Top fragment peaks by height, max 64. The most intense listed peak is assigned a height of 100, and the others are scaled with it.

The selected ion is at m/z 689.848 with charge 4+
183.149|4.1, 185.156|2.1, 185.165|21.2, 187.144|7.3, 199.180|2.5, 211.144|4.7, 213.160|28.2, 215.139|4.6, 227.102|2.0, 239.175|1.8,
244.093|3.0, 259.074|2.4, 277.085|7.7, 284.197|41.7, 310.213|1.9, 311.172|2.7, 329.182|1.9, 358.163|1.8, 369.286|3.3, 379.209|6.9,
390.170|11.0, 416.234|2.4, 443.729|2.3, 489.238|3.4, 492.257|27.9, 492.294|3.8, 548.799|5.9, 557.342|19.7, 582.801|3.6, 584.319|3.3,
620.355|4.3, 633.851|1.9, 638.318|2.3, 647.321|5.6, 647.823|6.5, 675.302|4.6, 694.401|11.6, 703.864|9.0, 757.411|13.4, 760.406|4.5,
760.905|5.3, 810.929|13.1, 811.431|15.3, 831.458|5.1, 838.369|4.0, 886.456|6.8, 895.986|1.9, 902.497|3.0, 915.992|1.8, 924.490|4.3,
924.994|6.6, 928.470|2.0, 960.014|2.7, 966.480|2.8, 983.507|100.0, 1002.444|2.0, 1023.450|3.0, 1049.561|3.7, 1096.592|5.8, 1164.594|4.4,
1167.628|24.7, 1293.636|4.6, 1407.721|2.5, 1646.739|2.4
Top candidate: M(+15.99)ELVGEYAGGITLIEDFAHHPTAIR [secure]
Formula: C123H190N32O38S; Monoisotopic mass: 2755.3640 Da; Share of listed intensity explained: 33%; Bonds covered: 18 of 24; Organism: Chlorobaculum tepidum; Observed mass: 2755.363 Da
Ions assigned: y(5)+ = 557.342, y(6)+ = 694.401, y(7)+ = 831.458, y(7)++ = 416.234, y(8)+ = 902.497, y(9)+ = 1049.561, y(10)+ = 1164.594, y(10)++ = 582.801, y(11)+ = 1293.636, y(11)++ = 647.321, y(12)++ = 703.864, y(13)++ = 760.406, y(14)++ = 810.929, y(16)++ = 895.986, y(17)++ = 924.490, y(18)++ = 960.014, b(2)+ = 277.085, b(3)+ = 390.170, b(4)+ = 489.238, b(6)+ = 675.302, b(7)+ = 838.369, b(10)+ = 1023.450, y(11)-H2O++ = 638.318, b(2)-H2O+ = 259.074, int(GGIT) = 329.182, int(IED) = 358.163, y(11)++ isotope = 647.823, y(13)++ isotope = 760.905, y(14)++ isotope = 811.431, y(17)++ isotope = 924.994

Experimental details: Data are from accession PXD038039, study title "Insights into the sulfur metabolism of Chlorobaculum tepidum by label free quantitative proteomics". Sample species: Chlorobaculum tepidum TLS. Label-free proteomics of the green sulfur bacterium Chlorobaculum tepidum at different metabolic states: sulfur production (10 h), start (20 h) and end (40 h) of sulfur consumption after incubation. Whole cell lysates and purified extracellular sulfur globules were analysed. Experimental condition: material: whole cell lysate; time: 40 hours post incubation. Digestion: trypsin. MS2 fragmentation method: HCD.